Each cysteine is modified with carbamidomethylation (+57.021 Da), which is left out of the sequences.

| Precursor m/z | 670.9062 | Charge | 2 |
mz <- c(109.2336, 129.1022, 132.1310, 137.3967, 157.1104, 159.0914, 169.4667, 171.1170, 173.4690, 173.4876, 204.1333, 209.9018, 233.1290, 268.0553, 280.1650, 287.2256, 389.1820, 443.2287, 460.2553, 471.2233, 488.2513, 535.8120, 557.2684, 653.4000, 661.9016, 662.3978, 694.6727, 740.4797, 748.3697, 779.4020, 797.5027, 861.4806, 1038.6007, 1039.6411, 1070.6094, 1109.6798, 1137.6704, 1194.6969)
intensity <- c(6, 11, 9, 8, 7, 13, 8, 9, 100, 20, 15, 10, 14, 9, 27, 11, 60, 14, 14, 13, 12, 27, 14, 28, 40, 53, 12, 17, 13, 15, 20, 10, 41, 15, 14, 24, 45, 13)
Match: RPIILFGPSGVGK, firm, 99%
Formula: C63H105N17O15
Monoisotopic mass: 1339.7976 Da
Precursor error: +0.2 ppm
Explained intensity: 49%
Backbone bonds with an ion: 6 of 12
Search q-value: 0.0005
Source protein: Guanylate kinase (guk1, B6K7X5)
Species: Schizosaccharomyces japonicus
Neutral mass: 1339.798 Da
Order taken from the database: R1-I4, L5-F6, P8-G10
Labelled peaks:
FGPS internal: 389.1820
precursor-NH3^2: 662.3978
b11: 1137.6704
b10: 1038.6007
precursor-H2O^2: 661.9016
y11-NH3^2: 535.8120
a11: 1109.6798
b7: 797.5027
b6: 740.4797
y2: 204.1333
y11-NH3: 1070.6094
b12: 1194.6969
y1-H2O: 129.1022
y9: 861.4806

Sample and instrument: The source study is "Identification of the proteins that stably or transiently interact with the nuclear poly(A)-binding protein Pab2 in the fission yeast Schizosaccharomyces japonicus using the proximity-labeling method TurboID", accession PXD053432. Sample species: Schizosaccharomyces japonicus. Sample details: material: vegetative cells; genotype: Pab2-TurboID fusion; treatment: bait: Pab2-TurboID proximity labeling; extract: streptavidin enrichment of biotinylated proteins. The sample was digested using trypsin. MS instrument: Orbitrap Fusion | fragmentation: HCD.